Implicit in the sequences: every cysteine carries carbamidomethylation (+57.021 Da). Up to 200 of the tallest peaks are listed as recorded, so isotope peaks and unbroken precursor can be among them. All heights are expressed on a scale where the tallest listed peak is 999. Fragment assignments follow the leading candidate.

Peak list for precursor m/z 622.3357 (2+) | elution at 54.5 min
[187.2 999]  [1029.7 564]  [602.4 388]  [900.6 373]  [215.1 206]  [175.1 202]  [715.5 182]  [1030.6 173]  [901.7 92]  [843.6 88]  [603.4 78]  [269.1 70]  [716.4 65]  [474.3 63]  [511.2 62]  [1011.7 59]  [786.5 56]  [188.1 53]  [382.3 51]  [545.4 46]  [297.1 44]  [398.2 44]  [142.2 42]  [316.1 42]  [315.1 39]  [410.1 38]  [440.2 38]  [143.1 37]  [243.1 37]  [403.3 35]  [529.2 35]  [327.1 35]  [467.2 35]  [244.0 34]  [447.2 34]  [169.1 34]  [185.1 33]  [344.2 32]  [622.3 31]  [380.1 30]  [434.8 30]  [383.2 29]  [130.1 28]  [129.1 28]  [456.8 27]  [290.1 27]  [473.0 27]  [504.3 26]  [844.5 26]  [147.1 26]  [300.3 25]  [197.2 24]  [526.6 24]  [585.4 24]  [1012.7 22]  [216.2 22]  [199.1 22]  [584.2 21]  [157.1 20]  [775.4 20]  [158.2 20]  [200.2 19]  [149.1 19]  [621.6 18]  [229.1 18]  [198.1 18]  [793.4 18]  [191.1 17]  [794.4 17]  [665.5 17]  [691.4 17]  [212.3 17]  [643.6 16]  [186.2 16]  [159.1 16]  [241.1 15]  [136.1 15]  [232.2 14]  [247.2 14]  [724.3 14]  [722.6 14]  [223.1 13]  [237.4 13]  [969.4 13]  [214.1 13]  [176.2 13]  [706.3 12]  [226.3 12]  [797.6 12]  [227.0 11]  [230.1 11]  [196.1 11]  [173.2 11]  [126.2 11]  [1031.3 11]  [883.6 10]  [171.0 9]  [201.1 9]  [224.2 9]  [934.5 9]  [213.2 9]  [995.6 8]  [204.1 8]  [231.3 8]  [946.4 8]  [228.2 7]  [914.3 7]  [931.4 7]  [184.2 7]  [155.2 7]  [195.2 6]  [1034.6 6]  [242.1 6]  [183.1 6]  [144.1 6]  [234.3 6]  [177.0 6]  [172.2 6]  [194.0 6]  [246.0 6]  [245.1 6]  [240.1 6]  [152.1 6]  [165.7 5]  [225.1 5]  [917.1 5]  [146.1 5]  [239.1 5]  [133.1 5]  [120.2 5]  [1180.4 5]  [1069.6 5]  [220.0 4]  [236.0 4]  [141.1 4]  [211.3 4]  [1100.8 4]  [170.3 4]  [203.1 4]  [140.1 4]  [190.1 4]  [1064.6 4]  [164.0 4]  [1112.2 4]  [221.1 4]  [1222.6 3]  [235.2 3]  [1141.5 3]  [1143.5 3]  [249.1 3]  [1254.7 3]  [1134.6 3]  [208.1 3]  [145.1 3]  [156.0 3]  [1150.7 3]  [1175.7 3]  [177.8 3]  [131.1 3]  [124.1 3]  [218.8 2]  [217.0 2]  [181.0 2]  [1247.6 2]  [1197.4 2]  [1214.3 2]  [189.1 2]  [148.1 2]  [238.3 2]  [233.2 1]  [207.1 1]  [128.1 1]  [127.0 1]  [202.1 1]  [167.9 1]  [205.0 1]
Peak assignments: y1 +R = 175.1 | y2 +D = 290.1 | y3 +I = 403.3 | y4 +A = 474.3 | y5 +A = 545.4 | y6 +G = 602.4 | y7 +I = 715.5 | y8 +A = 786.5 | y9 +G = 843.6 | y10 +G = 900.6 | y11 +E = 1029.7 | b2 +TI = 215.1 | b3 +E = 344.2 | y6-NH3 = 585.4 | y11-H2O = 1011.7 | b2-H2O = 197.2 | b5-H2O = 440.2 | a2 = 187.2 | y6 13C = 603.4 | y7 13C = 716.4 | y9 13C = 844.5 | y10 13C = 901.7 | y11 13C = 1030.6
Candidate sequences:
1) TIEGGAIGAAIDR (prob. 99%)
Formula: C52H90N16O19 | Explained intensity: 64% | Observed mass: 1242.657 Da

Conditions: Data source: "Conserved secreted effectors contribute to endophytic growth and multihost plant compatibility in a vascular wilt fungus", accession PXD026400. The sample comes from Fusarium oxysporum f. sp. lycopersici 4287. Sample conditions: strain: 4287; extract: secreted proteins, 3 kDa cutoff concentrate, in-gel trypsin digest. Digestion was done with trypsin. Recorded on LTQ Orbitrap Elite. Fragments were measured at unit resolution, so match them within 0.5 m/z.